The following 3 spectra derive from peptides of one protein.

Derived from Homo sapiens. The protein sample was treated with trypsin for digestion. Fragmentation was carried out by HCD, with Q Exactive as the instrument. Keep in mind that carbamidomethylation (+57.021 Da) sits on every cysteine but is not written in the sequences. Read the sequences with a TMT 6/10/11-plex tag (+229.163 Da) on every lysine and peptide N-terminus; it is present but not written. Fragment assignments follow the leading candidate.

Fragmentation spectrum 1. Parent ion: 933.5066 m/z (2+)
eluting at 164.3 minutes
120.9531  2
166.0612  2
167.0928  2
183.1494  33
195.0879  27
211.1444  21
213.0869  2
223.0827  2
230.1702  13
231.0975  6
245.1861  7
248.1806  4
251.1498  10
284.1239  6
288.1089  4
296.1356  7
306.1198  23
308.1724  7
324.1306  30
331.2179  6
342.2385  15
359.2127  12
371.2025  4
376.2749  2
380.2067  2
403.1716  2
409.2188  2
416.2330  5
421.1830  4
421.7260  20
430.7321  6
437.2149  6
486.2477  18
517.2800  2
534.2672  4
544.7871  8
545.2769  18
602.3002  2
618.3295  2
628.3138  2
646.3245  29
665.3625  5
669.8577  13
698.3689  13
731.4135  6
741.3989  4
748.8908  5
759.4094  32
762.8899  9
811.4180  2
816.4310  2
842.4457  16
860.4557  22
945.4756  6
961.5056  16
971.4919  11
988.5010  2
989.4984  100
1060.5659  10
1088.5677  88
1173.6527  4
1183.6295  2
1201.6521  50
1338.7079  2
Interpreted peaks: y2 +II at 245.1861, y3 +P at 342.2385, y6 +HGE at 665.3625, b1 +E at 359.2127, b2 +G at 416.2330, b3 +E at 545.2769, b4 +T at 646.3245, b5 +I at 759.4094, b6 +T at 860.4557, b7 +E at 989.4984, b8 +V at 1088.5677, b9 +I at 1201.6521, b10 +H at 1338.7079, b10^2 at 669.8577, b11^2 +G at 698.3689, b12^2 +E at 762.8899, b13^2 +P at 811.4180, b4-18 at 628.3138, b5-18 at 741.3989, b6-18 at 842.4457, b7-18 at 971.4919, b9-18 at 1183.6295, a1 at 331.2179, a3 at 517.2800, a4 at 618.3295, a5 at 731.4135, a7 at 961.5056, a8 at 1060.5659, a9 at 1173.6527, internal HG-28 at 167.0928, internal PI-28 at 183.1494, internal HG at 195.0879, internal PI at 211.1444, internal ET-18 at 213.0869, internal ET at 231.0975, internal IH at 251.1498, internal GEP at 284.1239, internal HGE-18 at 306.1198, internal IHG at 308.1724, internal HGE at 324.1306, internal HGEP at 421.1830, internal IHGE at 437.2149, tag ion at 230.1702
Putative IDs:
1. EGETITEVIHGEPII	almost certain

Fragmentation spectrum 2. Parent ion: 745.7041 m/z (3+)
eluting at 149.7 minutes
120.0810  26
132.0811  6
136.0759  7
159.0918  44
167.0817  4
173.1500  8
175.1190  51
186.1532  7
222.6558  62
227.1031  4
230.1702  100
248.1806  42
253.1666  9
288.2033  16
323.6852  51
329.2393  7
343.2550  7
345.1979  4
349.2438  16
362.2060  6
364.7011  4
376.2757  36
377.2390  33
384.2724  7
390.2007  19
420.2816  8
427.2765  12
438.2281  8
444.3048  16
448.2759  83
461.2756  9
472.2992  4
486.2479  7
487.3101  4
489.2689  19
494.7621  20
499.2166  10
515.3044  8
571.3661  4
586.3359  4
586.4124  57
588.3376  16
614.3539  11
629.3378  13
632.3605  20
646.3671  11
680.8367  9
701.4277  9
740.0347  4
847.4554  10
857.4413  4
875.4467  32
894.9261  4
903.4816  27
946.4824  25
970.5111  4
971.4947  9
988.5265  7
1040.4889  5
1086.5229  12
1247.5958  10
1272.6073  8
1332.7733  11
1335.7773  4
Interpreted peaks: y1 +R at 175.1190, y3 +IR at 444.3048, y3^2 at 222.6558, y5 +SD at 646.3671, y5^2 at 323.6852, y8 +NLD at 988.5265, y8^2 at 494.7621, y11^2 +AWD at 680.8367, b1 +F at 377.2390, b2 +A at 448.2759, b4 +PS at 632.3605, b6 +NE at 875.4467, b7 +A at 946.4824, b9 +WD at 1247.5958, y3-17 at 427.2765, y5-17 at 629.3378, y8-18 at 970.5111, y8-17 at 971.4947, y8-17^2 at 486.2479, y9-17 at 1086.5229, y10-17 at 1272.6073, b4-18 at 614.3539, b6-18 at 857.4413, a1 at 349.2438, a2 at 420.2816, a6 at 847.4554, prec-17^3 at 740.0347, internal PSNEA at 499.2166, immonium F at 120.0810, immonium W at 159.0918, tag ion at 230.1702
Putative IDs:
1. FAPSNEAWDNLDSDIRR	almost certain

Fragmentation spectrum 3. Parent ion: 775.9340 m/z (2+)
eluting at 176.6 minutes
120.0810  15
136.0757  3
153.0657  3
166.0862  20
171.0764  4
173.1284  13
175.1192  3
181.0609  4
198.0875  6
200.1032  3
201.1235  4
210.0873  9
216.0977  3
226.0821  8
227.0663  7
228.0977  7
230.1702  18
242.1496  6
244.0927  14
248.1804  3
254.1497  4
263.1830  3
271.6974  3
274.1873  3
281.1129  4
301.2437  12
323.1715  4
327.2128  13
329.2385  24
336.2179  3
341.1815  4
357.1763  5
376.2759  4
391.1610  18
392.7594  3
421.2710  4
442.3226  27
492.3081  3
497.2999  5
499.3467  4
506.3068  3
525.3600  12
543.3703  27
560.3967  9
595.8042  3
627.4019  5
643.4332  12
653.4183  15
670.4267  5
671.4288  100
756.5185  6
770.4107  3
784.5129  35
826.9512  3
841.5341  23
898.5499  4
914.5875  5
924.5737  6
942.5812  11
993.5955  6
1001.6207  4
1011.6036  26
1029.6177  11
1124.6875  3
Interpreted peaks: y1 +F at 166.0862, y2 +D at 281.1129, b1 +V at 329.2385, b2 +L at 442.3226, b3 +T at 543.3703, b4 +Q at 671.4288, b5 +I at 784.5129, b6 +G at 841.5341, b7 +T at 942.5812, b8 +S at 1029.6177, y3-18 at 391.1610, b3-18 at 525.3600, b4-18 at 653.4183, b7-18 at 924.5737, b8-18 at 1011.6036, b9-18 at 1124.6875, a1 at 301.2437, a4 at 643.4332, a5 at 756.5185, a7 at 914.5875, a8 at 1001.6207, internal SI-28 at 173.1284, internal SI at 201.1235, internal QD-28 at 216.0977, internal QI at 242.1496, internal QD at 244.0927, internal IQD at 357.1763, immonium F at 120.0810, tag ion at 230.1702
Putative IDs:
1. VLTQIGTSIQDF	almost certain

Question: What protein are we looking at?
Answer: Periostin (POSTN, Q15063).

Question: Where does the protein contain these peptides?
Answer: FAPSNEAWDNLDSDIRR (135-151), VLTQIGTSIQDF (229-240), EGETITEVIHGEPII (716-730).

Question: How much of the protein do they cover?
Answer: Coverage 5% (44/836 residues).